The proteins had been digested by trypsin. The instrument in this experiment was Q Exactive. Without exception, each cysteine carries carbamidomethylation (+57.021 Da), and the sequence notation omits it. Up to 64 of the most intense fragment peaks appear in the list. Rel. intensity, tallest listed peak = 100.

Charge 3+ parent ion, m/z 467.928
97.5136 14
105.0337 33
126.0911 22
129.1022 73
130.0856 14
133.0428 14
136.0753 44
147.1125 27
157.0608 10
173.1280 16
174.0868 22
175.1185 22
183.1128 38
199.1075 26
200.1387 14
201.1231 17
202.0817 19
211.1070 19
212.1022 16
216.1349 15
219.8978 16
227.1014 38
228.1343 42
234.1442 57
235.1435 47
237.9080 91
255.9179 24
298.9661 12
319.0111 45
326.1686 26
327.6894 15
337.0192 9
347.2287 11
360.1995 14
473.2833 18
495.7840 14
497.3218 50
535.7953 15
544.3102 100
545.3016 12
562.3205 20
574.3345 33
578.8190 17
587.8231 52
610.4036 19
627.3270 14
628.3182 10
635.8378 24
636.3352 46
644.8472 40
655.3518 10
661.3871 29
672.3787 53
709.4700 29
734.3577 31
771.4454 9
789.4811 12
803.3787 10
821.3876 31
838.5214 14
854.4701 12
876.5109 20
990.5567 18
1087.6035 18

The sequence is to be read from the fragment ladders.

Precursor at m/z 467.928 and 3+, hence neutral mass 1400.762 Da.

Series: y; read from: C-terminus; start: water plus a proton (19.018):
y1 147.1125: +128.0947 = K
y2 234.1442: +87.0317 = S
y3 347.2287: +113.0845 = L/I
y5 562.3205: +215.0918 = tentatively N + T, or Q + S, order unknown
y6 661.3871: +99.0666 = V
y7 789.4811: +128.0940 = K
y8 876.5109: +87.0298 = S
y9 990.5567: +114.0458 = N
y10 1087.6035: +97.0468 = P
The last y ion falls 314.17 short of MH+, which corresponds to tentatively K + W, order unknown

Sequence with mass gaps: <gap 314.17>PNSKV<gap 215.0918>LSK. I and L are not distinguished.

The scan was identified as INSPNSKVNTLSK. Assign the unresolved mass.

314.17 Da is INS, whose residues add up to 314.159.
215.0918 Da is NT, whose residues add up to 215.091.
The whole peptide comes to 1400.762 Da, against 1400.762 measured.

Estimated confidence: 0.99
Ion assignments:
147.11 y1
234.14 y2
347.23 y3
562.32 y5
661.39 y6
789.48 y7
876.51 y8
990.56 y9
495.78 y9 2+
1087.60 y10
544.31 y10 2+
587.82 y11 2+
644.85 y12 2+
228.13 b2
129.10 y1-H2O
130.09 y1-NH3
216.13 y2-H2O
535.80 y10-NH3 2+
578.82 y11-H2O 2+
635.84 y12-H2O 2+
636.34 y12-NH3 2+
211.11 b2-NH3
200.14 a2